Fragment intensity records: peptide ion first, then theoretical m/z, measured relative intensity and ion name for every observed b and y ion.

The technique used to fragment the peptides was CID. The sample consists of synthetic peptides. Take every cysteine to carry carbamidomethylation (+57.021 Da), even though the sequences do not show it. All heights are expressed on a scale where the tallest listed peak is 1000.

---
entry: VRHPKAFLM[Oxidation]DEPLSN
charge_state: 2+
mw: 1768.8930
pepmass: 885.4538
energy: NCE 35
mz: [256.177,333.177,393.236,430.230,559.272,606.321,618.383,670.843,689.421,719.369,775.911,819.427,821.335,835.920,836.489,934.419,949.573,1081.487,1096.608,1152.524,1211.635,1340.678,1377.672,1514.731]
intensity: [80,40,280,520,280,160,480,320,320,80,880,800,200,160,480,80,360,80,200,120,1000,880,320,120]
label: ["b2","y3","b3","y4","y5","b10++","b5","b11++","b6","b12++","b13++","b14++","y7","y14++","b7","y8","b8","y9","b9","y10","b10","b11","y12","y13"]

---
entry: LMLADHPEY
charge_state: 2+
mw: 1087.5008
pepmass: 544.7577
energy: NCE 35
mz: [182.081,245.132,358.216,408.177,422.695,429.253,454.221,488.216,660.262,681.339,731.299,844.384,907.434,975.424]
intensity: [20,290,80,60,70,40,40,30,120,50,300,1000,70,40]
label: ["y1","b2","b3","y3","y7++","b4","b8++","y8++","y5","b6","y6","y7","b8","y8"]

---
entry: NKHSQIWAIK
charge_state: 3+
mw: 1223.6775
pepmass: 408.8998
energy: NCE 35
mz: [130.602,147.113,190.606,234.122,243.145,259.160,260.197,298.151,315.702,331.234,354.693,379.732,380.204,423.248,447.733,467.236,483.251,491.777,517.313,539.793,555.825,595.295,630.397,708.379,758.456,845.488,965.495]
intensity: [129,226,32,48,97,81,113,113,81,290,161,48,194,129,97,65,548,323,1000,306,226,81,484,48,32,32,32]
label: ["y2++","y1","b3++","b4++","b2","y4++","y2","b5++","y5++","y3","b6++","y6++","b3","y7++","b7++","b4","b8++","y8++","y4","b9++","y9++","b5","y5","b6","y6","y7","b8"]

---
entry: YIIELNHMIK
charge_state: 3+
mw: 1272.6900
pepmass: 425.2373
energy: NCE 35
mz: [277.155,378.215,442.237,499.279,555.821,755.423]
intensity: [110,10,20,1000,80,20]
label: ["b2","y6++","b7++","y8++","y9++","y6"]

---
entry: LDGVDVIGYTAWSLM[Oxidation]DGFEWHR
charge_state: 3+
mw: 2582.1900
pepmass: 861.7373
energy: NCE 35
mz: [286.140,312.178,314.154,385.208,416.198,473.712,498.257,500.235,599.304,603.772,627.300,647.288,712.388,740.327,769.409,774.368,775.846,826.370,831.390,907.901,932.472,936.412,946.417,992.954,1033.520,1042.488,1093.452,1100.002,1104.557,1149.536,1178.047,1205.046,1206.536,1235.560,1290.636,1293.568,1479.647]
intensity: [20,10,10,30,20,20,30,50,80,30,50,50,160,60,60,30,70,140,120,170,30,1000,30,870,40,250,30,860,50,50,270,30,20,100,10,20,30]
label: ["b3","y2","y4++","b4","y6++","y7++","y3","b5","b6","y9++","y4","y10++","b7","y11++","b8","y5","y12++","y13++","y6","y14++","b9","y15++","y7","y16++","b10","y17++","y8","y18++","b11","y19++","y20++","b21++","y9","y21++","b12","y10","y11"]

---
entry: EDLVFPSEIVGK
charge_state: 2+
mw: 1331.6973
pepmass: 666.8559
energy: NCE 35
mz: [204.134,245.077,303.203,358.161,416.287,438.745,457.229,545.329,604.298,632.361,729.414,876.483,975.551,1030.509,1088.635,1129.578]
intensity: [10,60,20,200,10,320,230,30,210,20,820,1000,130,10,20,20]
label: ["y2","b2","y3","b3","y4","y8++","b4","y5","b5","y6","y7","y8","y9","b9","y10","b10"]

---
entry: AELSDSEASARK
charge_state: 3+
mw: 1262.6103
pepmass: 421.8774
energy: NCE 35
mz: [201.087,314.171,374.701,432.215,475.731,532.320,596.794]
intensity: [190,20,20,10,280,1000,50]
label: ["b2","b3","y7++","y8++","y9++","y5","y11++"]

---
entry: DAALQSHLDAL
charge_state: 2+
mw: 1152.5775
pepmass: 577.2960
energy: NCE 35
mz: [187.071,203.139,258.108,318.166,371.193,418.717,431.250,448.745,476.230,484.264,499.251,511.749,519.783,568.309,586.283,655.341,723.342,783.400,836.426,896.484,951.453,967.521,1022.490]
intensity: [70,110,170,40,160,30,140,50,270,130,120,1000,60,440,30,190,220,260,150,140,470,80,430]
label: ["b2","y2","b3","y3","b4","b8++","y4","y8++","b9++","y9++","b5","b10++","y10++","y5","b6","y6","b7","y7","b8","y8","b9","y9","b10"]

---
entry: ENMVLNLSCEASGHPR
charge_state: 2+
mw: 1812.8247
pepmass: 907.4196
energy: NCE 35
mz: [272.172,375.133,409.231,457.201,466.252,474.202,500.717,553.284,557.259,587.286,614.280,624.321,670.822,701.329,720.357,753.364,785.877,814.413,820.364,842.898,913.394,1000.427,1061.475,1113.511,1227.553,1261.555,1340.638,1405.609,1439.706,1542.667,1639.720]
intensity: [171,86,71,29,200,71,43,286,29,71,57,157,100,71,143,143,171,143,14,171,143,1000,14,428,829,57,557,14,86,486,57]
label: ["y2","b3","y3","y8++","y4","b4","y9++","y5","y10++","b5","y11++","y6","y12++","b6","y13++","y7","y14++","b7","b15++","y15++","y8","y9","b9","y10","y11","b11","y12","b13","y13","b14","b15"]

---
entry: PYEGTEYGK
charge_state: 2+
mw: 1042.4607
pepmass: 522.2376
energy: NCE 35
mz: [204.134,261.123,367.198,390.166,447.187,473.711,496.240,597.288,654.309,677.278,783.352,840.341,897.362,946.415]
intensity: [20,280,170,170,20,20,30,40,390,60,1000,20,10,300]
label: ["y2","b2","y3","b3","b4","y8++","y4","y5","y6","b6","y7","b7","b8","y8"]

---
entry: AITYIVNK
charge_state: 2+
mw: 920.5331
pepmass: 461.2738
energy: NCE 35
mz: [147.113,185.128,261.156,286.176,360.224,369.213,425.755,449.239,473.308,562.324,636.372,661.392,737.419,775.435]
intensity: [20,240,50,70,80,110,30,50,60,60,150,50,1000,30]
label: ["y1","b2","y2","b3","y3","y6++","y7++","b4","y4","b5","y5","b6","y6","b7"]

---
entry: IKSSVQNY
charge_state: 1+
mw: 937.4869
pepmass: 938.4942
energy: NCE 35
mz: [296.124,329.218,416.250,424.183,515.319,523.251,610.283,643.377,697.315,757.420,825.410]
intensity: [20,30,20,170,370,80,60,550,190,1000,210]
label: ["y2","b3","b4","y3","b5","y4","y5","b6","y6","b7","y7"]